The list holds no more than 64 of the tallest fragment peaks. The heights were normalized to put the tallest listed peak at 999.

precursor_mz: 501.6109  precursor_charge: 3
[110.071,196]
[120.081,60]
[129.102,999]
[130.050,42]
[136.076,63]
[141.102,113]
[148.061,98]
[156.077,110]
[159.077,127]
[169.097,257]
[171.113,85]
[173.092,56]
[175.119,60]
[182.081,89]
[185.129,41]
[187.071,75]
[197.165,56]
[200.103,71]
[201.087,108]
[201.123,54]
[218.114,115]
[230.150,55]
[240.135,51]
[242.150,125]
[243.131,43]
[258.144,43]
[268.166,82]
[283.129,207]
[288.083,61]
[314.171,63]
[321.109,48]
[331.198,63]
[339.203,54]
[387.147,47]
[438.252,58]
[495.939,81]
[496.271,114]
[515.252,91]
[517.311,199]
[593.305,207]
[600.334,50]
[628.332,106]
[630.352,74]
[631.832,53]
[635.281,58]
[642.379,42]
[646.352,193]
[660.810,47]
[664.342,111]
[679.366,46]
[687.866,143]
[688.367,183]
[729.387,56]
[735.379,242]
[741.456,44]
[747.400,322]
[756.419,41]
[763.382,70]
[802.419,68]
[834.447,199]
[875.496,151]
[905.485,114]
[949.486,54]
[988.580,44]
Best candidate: KDGDVIKTEGATLR 0.99
Modifications: none | Theoretical neutral mass: 1501.8100 Da | Precursor error: +0.6 ppm | Protein match: Endoribonuclease LACTB2 (LACTB2, Q53H82) | Position in protein: 125-138
Fragment matches: 747.400 y_7 | 517.311 y_5 | 646.352 y_6 | 688.367 y_13²⁺ iso1 | 875.496 y_8 | 687.866 y_13²⁺ | 496.271 parent-NH3³⁺ iso1 | 628.332 b_6 | 515.252 b_5 | 495.939 parent-NH3³⁺ | 630.352 y_12²⁺ | 288.083 internal-DGD | 175.119 y_1 | 438.252 y_8²⁺ | 729.387 y_7-H2O | 600.334 a_6 | 988.580 y_9

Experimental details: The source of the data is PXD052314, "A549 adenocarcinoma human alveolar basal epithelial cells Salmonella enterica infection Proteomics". Species listed for the study: Escherichia coli and Homo sapiens. Experimental condition: strain: A549; material: cells. The peptides under study were measured in the absence of a protease digestion step. Instrument used: Orbitrap Exploris 480. Fragmentation used: HCD.